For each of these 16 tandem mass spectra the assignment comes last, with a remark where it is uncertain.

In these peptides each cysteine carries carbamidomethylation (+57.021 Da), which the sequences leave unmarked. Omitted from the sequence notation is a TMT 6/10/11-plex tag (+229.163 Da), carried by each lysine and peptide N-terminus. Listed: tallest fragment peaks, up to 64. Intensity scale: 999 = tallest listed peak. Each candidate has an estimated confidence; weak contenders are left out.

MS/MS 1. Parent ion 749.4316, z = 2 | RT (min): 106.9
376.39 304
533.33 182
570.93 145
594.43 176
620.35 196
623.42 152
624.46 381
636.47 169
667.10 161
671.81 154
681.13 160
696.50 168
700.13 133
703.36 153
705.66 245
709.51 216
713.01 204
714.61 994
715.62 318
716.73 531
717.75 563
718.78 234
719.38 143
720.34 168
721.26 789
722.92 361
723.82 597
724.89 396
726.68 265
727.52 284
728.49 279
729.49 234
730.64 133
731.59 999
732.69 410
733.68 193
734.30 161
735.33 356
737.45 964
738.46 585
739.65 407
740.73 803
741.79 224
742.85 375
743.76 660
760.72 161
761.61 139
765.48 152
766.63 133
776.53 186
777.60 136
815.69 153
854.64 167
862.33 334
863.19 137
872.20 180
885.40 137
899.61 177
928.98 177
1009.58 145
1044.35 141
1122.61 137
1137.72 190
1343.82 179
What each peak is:
m/z 376.39: y1 +K
m/z 636.47: y3 +FI
m/z 765.48: y4 +E
m/z 1137.72: y7 +MQI
m/z 620.35: b3 +MMQ
m/z 862.33: b5 +IE
m/z 1009.58: b6 +F
m/z 1122.61: b7 +I
m/z 740.73: precursor-H2O 2+
m/z 863.19: b5 13C
Best hit: MMQIEFIK
Estimated probability: 0.90
Chemical formula: C63[13C]8H118N12[15N]2O16S2
Calculated monoisotopic mass: 1496.8501 Da
Intensity explained: 14%
Bonds covered: 6 of 7
Protein's organism: Homo sapiens
Observed mass: 1496.849 Da

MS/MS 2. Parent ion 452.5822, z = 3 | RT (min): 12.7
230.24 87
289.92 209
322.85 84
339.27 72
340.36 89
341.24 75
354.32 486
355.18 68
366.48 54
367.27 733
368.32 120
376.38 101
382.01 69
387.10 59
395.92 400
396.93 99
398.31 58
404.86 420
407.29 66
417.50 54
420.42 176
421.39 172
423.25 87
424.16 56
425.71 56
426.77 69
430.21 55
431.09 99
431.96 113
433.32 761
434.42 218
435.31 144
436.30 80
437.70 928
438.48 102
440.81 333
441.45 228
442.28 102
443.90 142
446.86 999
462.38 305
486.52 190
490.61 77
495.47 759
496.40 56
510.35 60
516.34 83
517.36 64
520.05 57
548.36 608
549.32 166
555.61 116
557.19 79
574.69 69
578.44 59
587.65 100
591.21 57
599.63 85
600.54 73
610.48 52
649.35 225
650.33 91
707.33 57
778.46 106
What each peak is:
m/z 376.38: y1 +K
m/z 433.32: y2 +G
m/z 548.36: y3 +D
m/z 649.35: y4 +T
m/z 778.46: y5 +E
m/z 495.47: y7 2+ +PN
m/z 367.27: b1 +H
m/z 578.44: b3 +PN
m/z 289.92: b3 2+
m/z 707.33: b4 +E
m/z 354.32: b4 2+
m/z 404.86: b5 2+ +T
m/z 462.38: b6 2+ +D
m/z 395.92: b5-H2O 2+
m/z 339.27: a1
m/z 368.32: b1 13C
m/z 434.42: y2 13C
m/z 549.32: y3 13C
m/z 650.33: y4 13C
Best hit: HPNETDGK
Estimated probability: 0.99
Chemical formula: C52[13C]8H96N14[15N]2O19
Calculated monoisotopic mass: 1354.7247 Da
Intensity explained: 49%
Bonds covered: 6 of 7
Protein's organism: Homo sapiens
Observed mass: 1354.725 Da

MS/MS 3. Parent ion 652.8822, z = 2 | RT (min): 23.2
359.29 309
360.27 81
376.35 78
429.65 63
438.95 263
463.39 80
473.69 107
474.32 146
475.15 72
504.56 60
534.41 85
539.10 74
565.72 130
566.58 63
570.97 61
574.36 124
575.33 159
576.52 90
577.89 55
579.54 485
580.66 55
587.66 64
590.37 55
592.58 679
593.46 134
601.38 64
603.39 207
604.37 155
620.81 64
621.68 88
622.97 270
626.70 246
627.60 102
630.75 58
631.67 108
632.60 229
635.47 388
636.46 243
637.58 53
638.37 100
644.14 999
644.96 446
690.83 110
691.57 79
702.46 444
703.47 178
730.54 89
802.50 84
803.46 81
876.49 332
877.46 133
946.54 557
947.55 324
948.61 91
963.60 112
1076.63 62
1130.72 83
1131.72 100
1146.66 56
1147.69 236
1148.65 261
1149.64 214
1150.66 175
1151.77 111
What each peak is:
m/z 359.29: y3 +IAR
m/z 474.32: y4 +D
m/z 603.39: y5 +E
m/z 587.66: b1 +K
m/z 702.46: b2 +D
m/z 946.54: b4 +ED
m/z 1130.72: b6 +IA
m/z 644.14: precursor-H2O 2+
m/z 360.27: y3 13C
m/z 703.47: b2 13C
m/z 947.55: b4 13C
Best hit: KDEDIAR
Estimated probability: 0.95
Chemical formula: C50[13C]8H99N13[15N]2O18
Calculated monoisotopic mass: 1303.7502 Da
Intensity explained: 30%
Bonds covered: 5 of 6
Protein's organism: Homo sapiens
Observed mass: 1303.750 Da

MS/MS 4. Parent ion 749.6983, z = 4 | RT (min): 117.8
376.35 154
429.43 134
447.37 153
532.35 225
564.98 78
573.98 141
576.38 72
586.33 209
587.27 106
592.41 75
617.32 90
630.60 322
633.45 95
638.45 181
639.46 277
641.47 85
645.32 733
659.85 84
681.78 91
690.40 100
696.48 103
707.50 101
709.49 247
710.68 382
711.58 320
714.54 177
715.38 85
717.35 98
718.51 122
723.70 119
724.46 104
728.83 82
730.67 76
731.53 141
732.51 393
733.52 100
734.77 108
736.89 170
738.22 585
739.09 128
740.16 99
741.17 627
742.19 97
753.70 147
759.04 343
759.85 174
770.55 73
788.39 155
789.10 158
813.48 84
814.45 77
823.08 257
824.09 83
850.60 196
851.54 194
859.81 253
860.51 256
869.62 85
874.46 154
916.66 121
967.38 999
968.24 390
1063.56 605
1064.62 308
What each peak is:
m/z 376.35: y1 +K
m/z 447.37: y2 +A
m/z 576.38: y3 +E
m/z 1063.56: y8
m/z 916.66: y13 2+
m/z 645.32: y14 3+ +T
m/z 638.45: b4
m/z 696.48: b11 2+
m/z 788.39: b13 2+ +LA
m/z 967.38: b14 2+ or y14 2+
m/z 1064.62: y8 13C
Best hit: LPVVLPQSTLNLAKPDFGAEAK
Estimated probability: 0.90
Chemical formula: C130[13C]12H234N29[15N]3O37
Calculated monoisotopic mass: 2994.7726 Da
Intensity explained: 28%
Bonds covered: 9 of 21
Protein's organism: Homo sapiens
Observed mass: 2994.764 Da

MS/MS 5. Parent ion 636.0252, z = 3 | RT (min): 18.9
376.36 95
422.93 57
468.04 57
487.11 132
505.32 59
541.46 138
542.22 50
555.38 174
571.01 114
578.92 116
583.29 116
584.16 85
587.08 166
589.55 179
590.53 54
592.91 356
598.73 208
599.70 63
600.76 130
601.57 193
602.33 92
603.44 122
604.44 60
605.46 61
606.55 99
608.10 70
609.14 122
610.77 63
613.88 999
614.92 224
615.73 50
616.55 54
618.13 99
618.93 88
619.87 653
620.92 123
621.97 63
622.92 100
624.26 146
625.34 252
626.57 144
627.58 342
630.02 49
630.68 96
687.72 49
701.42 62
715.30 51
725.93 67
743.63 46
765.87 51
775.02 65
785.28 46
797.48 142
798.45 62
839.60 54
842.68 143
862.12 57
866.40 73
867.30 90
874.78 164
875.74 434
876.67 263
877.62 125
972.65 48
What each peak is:
m/z 376.36: y1 +K
m/z 505.32: y2 +E
m/z 797.48: y4 +YE
m/z 775.02: y8 2+
m/z 972.65: b4
m/z 487.11: b4 2+
m/z 555.38: b5 2+ +H
m/z 701.42: b7 2+ +YE
m/z 798.45: y4 13C
Best hit: QKEQHYEEK
Estimated probability: 0.90
Chemical formula: C76[13C]12H139N18[15N]3O25
Calculated monoisotopic mass: 1905.0565 Da
Intensity explained: 10%
Bonds covered: 5 of 8
Protein's organism: Homo sapiens
Observed mass: 1905.054 Da

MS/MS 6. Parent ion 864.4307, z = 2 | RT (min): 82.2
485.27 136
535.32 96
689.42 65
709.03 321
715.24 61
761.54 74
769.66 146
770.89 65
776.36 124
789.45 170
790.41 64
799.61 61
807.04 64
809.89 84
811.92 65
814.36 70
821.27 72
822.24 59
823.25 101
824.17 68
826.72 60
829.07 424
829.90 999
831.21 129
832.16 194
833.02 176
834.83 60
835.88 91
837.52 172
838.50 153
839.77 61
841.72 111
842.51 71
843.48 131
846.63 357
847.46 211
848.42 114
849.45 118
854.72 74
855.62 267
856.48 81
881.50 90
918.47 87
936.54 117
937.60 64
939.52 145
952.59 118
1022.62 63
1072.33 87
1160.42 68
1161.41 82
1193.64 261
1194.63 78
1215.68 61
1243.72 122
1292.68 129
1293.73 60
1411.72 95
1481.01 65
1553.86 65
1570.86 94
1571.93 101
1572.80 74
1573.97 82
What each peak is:
m/z 535.32: y4
m/z 939.52: y7 +FQE
m/z 1411.72: y11
m/z 789.45: b5
m/z 936.54: b6 +F
m/z 1193.64: b8 +QE
m/z 1292.68: b9 +V
m/z 1553.86: b11 +FN
m/z 918.47: b6-H2O
m/z 761.54: a5
m/z 855.62: precursor-H2O 2+
m/z 790.41: b5 13C
m/z 937.60: b6 13C
m/z 1194.63: b8 13C
m/z 1293.73: b9 13C
Best hit: SSQQEFQEVFNR
Estimated probability: 0.90
Chemical formula: C72[13C]4H115N20[15N]O25
Calculated monoisotopic mass: 1726.8478 Da
Intensity explained: 22%
Bonds covered: 6 of 11
Protein's organism: Homo sapiens
Observed mass: 1726.847 Da

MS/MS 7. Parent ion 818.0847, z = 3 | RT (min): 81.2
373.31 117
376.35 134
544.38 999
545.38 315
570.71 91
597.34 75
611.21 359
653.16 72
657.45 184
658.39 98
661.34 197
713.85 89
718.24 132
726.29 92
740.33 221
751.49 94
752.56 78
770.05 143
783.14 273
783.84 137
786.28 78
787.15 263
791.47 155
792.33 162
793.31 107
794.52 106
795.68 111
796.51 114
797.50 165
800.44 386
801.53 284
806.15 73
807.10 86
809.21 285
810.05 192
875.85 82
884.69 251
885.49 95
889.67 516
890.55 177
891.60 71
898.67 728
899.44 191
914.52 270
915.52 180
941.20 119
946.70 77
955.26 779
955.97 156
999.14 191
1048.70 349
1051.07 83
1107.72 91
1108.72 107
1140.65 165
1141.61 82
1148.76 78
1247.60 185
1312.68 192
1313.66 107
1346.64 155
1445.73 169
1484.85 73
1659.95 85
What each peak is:
m/z 376.35: y1 +K
m/z 544.38: y3 +PA
m/z 657.45: y4 +L
m/z 794.52: y5 +H
m/z 770.05: y13 2+
m/z 751.49: b5
m/z 914.52: b6 +Y
m/z 1484.85: b12
m/z 786.28: b13 2+ +S
m/z 898.67: b15 2+ +SH
m/z 955.26: b16 2+ +L
m/z 889.67: b15-H2O 2+
m/z 570.71: y9 2+ or b8 2+
m/z 1140.65: y9 or b8
m/z 1312.68: y11 or b10
m/z 545.38: y3 13C
m/z 658.39: y4 13C
m/z 915.52: b6 13C
Best hit: IASSYYPEGDGDSSHLPAK
Estimated probability: 0.99
Chemical formula: C103[13C]8H168N24[15N]2O36
Calculated monoisotopic mass: 2451.2324 Da
Intensity explained: 42%
Bonds covered: 8 of 18
Protein's organism: Homo sapiens
Observed mass: 2451.232 Da

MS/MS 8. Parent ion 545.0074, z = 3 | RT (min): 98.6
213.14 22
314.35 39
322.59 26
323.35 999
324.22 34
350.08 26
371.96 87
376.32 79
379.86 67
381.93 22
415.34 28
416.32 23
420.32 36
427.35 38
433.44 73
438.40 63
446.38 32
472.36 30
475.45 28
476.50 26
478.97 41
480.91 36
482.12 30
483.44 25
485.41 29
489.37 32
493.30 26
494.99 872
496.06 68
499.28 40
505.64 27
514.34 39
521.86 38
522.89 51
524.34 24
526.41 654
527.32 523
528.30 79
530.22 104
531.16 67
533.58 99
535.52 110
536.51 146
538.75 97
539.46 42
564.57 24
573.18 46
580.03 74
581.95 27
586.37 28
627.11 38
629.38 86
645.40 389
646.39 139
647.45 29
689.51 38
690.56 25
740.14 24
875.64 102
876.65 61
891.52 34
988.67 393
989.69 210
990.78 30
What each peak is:
m/z 376.32: y1 +K
m/z 433.44: y2 +G
m/z 645.40: y4 +PD
m/z 323.35: y4 2+
m/z 379.86: y5 2+ +L
m/z 533.58: y8 2+ +PPL
m/z 581.95: y9 2+ +P
m/z 875.64: b6
m/z 988.67: b7 +L
m/z 494.99: b7 2+
m/z 629.38: b10 2+ +PDG
m/z 415.34: y2-H2O
m/z 646.39: y4 13C
m/z 876.65: b6 13C
m/z 989.69: b7 13C
Best hit: LQPPPLLPDGK
Estimated probability: 0.99
Chemical formula: C71[13C]8H131N15[15N]2O19
Calculated monoisotopic mass: 1632.0016 Da
Intensity explained: 53%
Bonds covered: 6 of 10
Protein's organism: Homo sapiens
Observed mass: 1632.000 Da

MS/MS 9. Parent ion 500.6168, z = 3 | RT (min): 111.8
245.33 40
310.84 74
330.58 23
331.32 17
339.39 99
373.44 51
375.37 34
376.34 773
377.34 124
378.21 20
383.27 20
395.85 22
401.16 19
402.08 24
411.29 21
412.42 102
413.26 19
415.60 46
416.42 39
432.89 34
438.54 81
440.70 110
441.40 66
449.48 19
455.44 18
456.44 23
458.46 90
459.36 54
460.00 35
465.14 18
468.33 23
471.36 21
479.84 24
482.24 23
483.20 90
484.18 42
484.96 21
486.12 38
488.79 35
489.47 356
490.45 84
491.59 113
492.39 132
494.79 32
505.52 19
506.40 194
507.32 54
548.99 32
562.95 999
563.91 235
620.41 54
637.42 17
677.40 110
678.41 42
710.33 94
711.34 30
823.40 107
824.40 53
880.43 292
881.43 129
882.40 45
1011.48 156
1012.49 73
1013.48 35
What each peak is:
m/z 376.34: y1 +K
m/z 489.47: y2 +I
m/z 620.41: y3 +M
m/z 310.84: y3 2+
m/z 677.40: y4 +G
m/z 339.39: y4 2+
m/z 395.85: y5 2+ +I
m/z 710.33: b4
m/z 823.40: b5 +I
m/z 412.42: b5 2+
m/z 880.43: b6 +G
m/z 440.70: b6 2+
m/z 1011.48: b7 +M
m/z 506.40: b7 2+
m/z 562.95: b8 2+ +I
m/z 471.36: y2-H2O
m/z 377.34: y1 13C
m/z 490.45: y2 13C
m/z 678.41: y4 13C
m/z 711.34: b4 13C
m/z 824.40: b5 13C
m/z 881.43: b6 13C
m/z 1012.49: b7 13C
Best hit: SMDFIGMIK
Estimated probability: 0.99
Chemical formula: C62[13C]8H116N12[15N]2O17S2
Calculated monoisotopic mass: 1498.8293 Da
Intensity explained: 69%
Bonds covered: 5 of 8
Protein's organism: Homo sapiens
Observed mass: 1498.829 Da

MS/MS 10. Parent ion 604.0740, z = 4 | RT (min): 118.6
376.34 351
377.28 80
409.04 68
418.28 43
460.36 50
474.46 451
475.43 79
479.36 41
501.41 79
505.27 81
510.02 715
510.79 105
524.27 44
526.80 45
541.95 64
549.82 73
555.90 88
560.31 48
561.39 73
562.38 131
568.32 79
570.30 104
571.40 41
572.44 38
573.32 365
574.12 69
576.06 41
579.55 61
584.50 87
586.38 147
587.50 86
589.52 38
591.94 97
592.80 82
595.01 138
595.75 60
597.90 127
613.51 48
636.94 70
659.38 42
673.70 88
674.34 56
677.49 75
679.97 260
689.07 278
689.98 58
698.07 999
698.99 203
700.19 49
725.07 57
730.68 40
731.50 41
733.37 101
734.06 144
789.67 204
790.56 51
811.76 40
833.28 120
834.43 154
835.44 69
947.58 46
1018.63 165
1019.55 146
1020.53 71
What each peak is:
m/z 376.34: y1 +K
m/z 505.27: y2 +E
m/z 562.38: y3 +G
m/z 677.49: y4 +D
m/z 576.06: y9 2+
m/z 698.07: y11 2+ +PF
m/z 733.37: y12 2+ +A
m/z 834.43: b5
m/z 947.58: b6 +L
m/z 474.46: b6 2+
m/z 1018.63: b7 +A
m/z 510.02: b7 2+
m/z 789.67: b12 2+
m/z 833.28: b13 2+ +S
m/z 659.38: y4-H2O
m/z 689.07: y11-H2O 2+
m/z 377.28: y1 13C
Best hit: EIFTNLAPFSEVSADGEK isolated at M+1
Estimated probability: 0.90
Chemical formula: C103[13C]8H172N22[15N]2O35
Calculated monoisotopic mass: 2411.2626 Da
Intensity explained: 50%
Bonds covered: 10 of 17
Observed mass: 2412.267 Da (M+1 peak)

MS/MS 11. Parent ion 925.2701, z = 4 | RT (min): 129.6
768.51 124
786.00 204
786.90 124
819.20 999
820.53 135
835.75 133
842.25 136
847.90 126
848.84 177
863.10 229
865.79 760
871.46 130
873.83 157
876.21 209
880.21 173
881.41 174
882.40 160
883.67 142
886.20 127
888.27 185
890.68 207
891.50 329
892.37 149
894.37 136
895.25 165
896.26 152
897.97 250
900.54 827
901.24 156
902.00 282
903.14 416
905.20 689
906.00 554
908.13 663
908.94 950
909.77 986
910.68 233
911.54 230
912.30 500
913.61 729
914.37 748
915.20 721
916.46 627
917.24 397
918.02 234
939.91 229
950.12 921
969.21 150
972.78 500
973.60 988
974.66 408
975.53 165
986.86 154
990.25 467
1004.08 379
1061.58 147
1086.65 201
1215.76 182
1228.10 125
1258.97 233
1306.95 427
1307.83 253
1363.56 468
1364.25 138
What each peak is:
m/z 973.60: y7
m/z 1086.65: y8 +I
m/z 891.50: b12 2+
m/z 1306.95: b20 2+
m/z 1363.56: b21 2+ +I
m/z 974.66: y7 13C
Best hit: KQENANAVLLELLEDTDVSAIPSEVQGK
Estimated probability: 0.60
Close rivals: something else (0.40)
Observed mass: 3697.051 Da

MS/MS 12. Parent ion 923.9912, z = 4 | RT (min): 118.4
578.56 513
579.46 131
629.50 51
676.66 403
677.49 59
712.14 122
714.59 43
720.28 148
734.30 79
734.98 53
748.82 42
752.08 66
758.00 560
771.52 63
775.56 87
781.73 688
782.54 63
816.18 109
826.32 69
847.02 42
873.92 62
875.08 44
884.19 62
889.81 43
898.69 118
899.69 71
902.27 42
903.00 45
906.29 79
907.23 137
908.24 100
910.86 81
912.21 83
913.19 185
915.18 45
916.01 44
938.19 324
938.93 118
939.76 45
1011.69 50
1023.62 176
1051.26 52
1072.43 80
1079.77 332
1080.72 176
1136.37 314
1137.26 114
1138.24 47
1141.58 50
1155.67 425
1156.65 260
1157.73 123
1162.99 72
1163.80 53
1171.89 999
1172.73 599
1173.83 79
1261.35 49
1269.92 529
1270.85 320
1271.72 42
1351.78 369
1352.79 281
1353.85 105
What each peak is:
m/z 1155.67: y10
m/z 578.56: y10 2+
m/z 1351.78: y12 +PV
m/z 676.66: y12 2+
m/z 712.14: y13 2+ +A
m/z 629.50: b7 2+
m/z 816.18: b10 2+ +PIY
m/z 938.19: b12 2+ +DE
m/z 1051.26: b14 2+ +PE
m/z 1079.77: b15 2+ +G
m/z 1136.37: b16 2+ +L
m/z 1171.89: b17 2+ +A
m/z 1269.92: b19 2+ +PV
m/z 1156.65: y10 13C
m/z 1352.79: y12 13C
Best hit: LTDPKEDPIYDEPEGLAPVPPQGLYDLPR
Estimated probability: 0.90
Chemical formula: C163[13C]8H264N36[15N]2O52
Calculated monoisotopic mass: 3691.9391 Da
Intensity explained: 47%
Bonds covered: 8 of 28
Protein's organism: Homo sapiens
Observed mass: 3691.936 Da

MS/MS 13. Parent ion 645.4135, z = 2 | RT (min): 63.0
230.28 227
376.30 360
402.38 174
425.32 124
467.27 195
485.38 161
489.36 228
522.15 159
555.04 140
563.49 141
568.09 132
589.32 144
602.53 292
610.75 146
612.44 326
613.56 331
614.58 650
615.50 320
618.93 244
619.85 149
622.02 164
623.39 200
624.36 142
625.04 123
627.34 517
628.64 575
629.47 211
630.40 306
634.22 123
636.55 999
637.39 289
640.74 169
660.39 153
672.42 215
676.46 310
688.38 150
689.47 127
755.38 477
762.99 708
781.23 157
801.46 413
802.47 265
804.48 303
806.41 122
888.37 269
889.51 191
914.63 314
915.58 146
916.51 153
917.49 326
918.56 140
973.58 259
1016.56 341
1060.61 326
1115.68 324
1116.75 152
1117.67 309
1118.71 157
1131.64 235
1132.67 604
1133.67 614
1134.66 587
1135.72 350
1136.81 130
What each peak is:
m/z 376.30: y1 +K
m/z 489.36: y2 +I
m/z 602.53: y3 +L
m/z 973.58: y7
m/z 589.32: b4
m/z 688.38: b5 +V
m/z 801.46: b6 +L
m/z 914.63: b7 +I
m/z 485.38: b3-NH3
m/z 636.55: precursor-H2O 2+
m/z 802.47: b6 13C
m/z 915.58: b7 13C
Best hit: SANSVLIK
Estimated probability: 0.90
Chemical formula: C52[13C]8H106N12[15N]2O16
Calculated monoisotopic mass: 1288.8120 Da
Intensity explained: 21%
Bonds covered: 5 of 7
Protein's organism: Homo sapiens
Observed mass: 1288.812 Da

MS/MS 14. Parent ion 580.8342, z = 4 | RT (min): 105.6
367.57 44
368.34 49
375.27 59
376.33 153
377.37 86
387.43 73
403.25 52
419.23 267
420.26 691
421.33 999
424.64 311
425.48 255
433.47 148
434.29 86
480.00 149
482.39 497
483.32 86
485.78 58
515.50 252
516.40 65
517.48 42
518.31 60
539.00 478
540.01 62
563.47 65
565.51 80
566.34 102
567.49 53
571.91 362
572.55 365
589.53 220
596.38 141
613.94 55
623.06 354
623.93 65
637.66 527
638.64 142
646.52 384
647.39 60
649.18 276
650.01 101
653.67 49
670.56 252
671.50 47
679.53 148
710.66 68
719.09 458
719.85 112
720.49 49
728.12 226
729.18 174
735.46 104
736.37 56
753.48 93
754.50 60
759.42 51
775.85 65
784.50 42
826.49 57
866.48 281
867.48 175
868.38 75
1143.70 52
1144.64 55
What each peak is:
m/z 376.33: y1 +K
m/z 482.39: y4 2+ +DDK
m/z 539.00: y5 2+ +L
m/z 589.53: y6 2+ +T
m/z 646.52: y7 2+ +N
m/z 784.50: y9 2+ +LY
m/z 753.48: b4
m/z 866.48: b5 +L
m/z 515.50: b6 2+ +Y
m/z 1143.70: b7 +N
m/z 572.55: b7 2+
m/z 623.06: b8 2+ +T
m/z 679.53: b9 2+ +L
m/z 735.46: b4-H2O
m/z 563.47: b7-H2O 2+
m/z 613.94: b8-H2O 2+
m/z 670.56: b9-H2O 2+
m/z 728.12: y8 2+ or b10-H2O 2+
m/z 867.48: b5 13C
Best hit: QFFTLYNTLDDKK
Estimated probability: 0.99
Chemical formula: C100[13C]12H173N20[15N]3O29
Calculated monoisotopic mass: 2319.3083 Da
Intensity explained: 38%
Bonds covered: 7 of 12
Protein's organism: Homo sapiens
Observed mass: 2319.308 Da

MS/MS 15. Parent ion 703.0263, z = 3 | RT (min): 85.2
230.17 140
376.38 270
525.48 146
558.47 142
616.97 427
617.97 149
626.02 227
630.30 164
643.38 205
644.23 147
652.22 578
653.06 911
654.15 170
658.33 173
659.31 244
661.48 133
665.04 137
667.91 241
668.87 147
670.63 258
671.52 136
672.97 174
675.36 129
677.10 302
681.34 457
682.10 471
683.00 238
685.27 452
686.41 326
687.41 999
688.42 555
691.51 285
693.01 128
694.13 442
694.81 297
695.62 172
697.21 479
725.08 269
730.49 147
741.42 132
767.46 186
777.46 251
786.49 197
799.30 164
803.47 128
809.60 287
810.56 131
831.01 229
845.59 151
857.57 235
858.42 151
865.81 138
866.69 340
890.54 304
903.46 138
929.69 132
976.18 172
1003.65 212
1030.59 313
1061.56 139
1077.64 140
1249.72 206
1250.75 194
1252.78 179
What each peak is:
m/z 687.41: y6
m/z 786.49: y7 +V
m/z 857.57: y8 +A
m/z 675.36: b4
m/z 626.02: b9 2+
m/z 661.48: b10 2+ +A
m/z 866.69: b14 2+
m/z 616.97: b9-H2O 2+
m/z 652.22: b10-H2O 2+
m/z 658.33: b4-NH3 or y12-H2O 2+
m/z 697.21: precursor-H2O 3+
m/z 688.42: y6 13C
m/z 858.42: y8 13C
Best hit: DNSEVQFNSAVPTNLSR
Estimated probability: 0.90
Chemical formula: C86[13C]4H144N25[15N]O32
Calculated monoisotopic mass: 2106.0545 Da
Intensity explained: 28%
Bonds covered: 5 of 16
Protein's organism: Homo sapiens
Observed mass: 2106.057 Da

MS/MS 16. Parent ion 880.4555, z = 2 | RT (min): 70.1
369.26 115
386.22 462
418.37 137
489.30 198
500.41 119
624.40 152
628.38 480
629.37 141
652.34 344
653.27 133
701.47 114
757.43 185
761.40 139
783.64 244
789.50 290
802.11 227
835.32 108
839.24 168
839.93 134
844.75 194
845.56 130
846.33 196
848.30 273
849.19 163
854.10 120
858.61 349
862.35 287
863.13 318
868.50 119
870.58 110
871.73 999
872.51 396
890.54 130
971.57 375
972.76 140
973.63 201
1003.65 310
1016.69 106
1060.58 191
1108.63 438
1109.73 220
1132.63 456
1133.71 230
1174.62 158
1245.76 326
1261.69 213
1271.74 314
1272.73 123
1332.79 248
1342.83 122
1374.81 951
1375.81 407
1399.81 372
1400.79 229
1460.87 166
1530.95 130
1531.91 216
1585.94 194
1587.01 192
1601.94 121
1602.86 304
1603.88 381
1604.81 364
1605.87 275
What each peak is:
m/z 386.22: y3 +PNR
m/z 628.38: y5 +LE
m/z 757.43: y6 +E
m/z 870.58: y7 +I
m/z 971.57: y8 +T
m/z 1108.63: y9 +H
m/z 1271.74: y10 +Y
m/z 1342.83: y11 +A
m/z 1399.81: y12 +G
m/z 418.37: b2 +MG
m/z 489.30: b3 +A
m/z 652.34: b4 +Y
m/z 789.50: b5 +H
m/z 890.54: b6 +T
m/z 1003.65: b7 +I
m/z 1132.63: b8 +E
m/z 1245.76: b9 +L
m/z 1374.81: b10 +E
m/z 1585.94: b12 +PN
m/z 369.26: y3-NH3
m/z 624.40: a4
m/z 761.40: a5
m/z 871.73: precursor-H2O 2+
m/z 629.37: y5 13C
m/z 653.27: b4 13C
m/z 972.76: y8 13C
m/z 1109.73: y9 13C
m/z 1133.71: b8 13C
m/z 1272.73: y10 13C
m/z 1375.81: b10 13C
m/z 1400.79: y12 13C
m/z 1587.01: b12 13C
Best hit: MGAYHTIELEPNR
Estimated probability: 0.99
Chemical formula: C74[13C]4H123N20[15N]O23S
Calculated monoisotopic mass: 1758.8926 Da
Intensity explained: 58%
Bonds covered: 11 of 12
Protein's organism: Homo sapiens
Observed mass: 1758.896 Da

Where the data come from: organism=Homo sapiens. The study identifies LRMDA as a Commander (Retriever) binding protein that links Commander to RAB32, and tests its role in melanosome biogenesis and oculocutaneous albinism type 7. GFP-trap interactomes of GFP-LRMDA (wild type and point mutants) versus GFP in RPE1-hTERT cells, and of GFP-VPS26C in MNT1 melanocytes, were quantified with TMT multiplexed proteomics. Protease used: trypsin. Fragmentation = CID. MS2 resolution: low (0.5 m/z tolerance).